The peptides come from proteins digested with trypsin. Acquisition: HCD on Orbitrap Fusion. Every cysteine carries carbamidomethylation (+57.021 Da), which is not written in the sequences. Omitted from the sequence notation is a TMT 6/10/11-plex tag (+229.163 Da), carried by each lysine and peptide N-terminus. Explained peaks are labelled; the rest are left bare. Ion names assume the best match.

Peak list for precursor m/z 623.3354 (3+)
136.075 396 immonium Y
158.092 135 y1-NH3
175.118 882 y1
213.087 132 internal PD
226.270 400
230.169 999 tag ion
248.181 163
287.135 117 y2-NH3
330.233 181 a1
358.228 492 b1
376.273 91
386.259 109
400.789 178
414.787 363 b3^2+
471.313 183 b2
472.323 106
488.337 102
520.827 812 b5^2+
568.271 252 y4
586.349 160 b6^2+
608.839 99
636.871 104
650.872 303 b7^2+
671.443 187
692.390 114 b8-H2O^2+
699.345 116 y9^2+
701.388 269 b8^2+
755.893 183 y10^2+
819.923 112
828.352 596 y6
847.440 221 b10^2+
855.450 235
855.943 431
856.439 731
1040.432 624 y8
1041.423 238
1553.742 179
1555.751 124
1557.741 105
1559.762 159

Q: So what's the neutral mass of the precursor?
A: Result 1866.984 Da; calc: (m/z − 1.00728) × 3.

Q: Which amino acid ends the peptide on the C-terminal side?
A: Arginine, R.

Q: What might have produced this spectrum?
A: {"QIKPDMETYER": "confident"}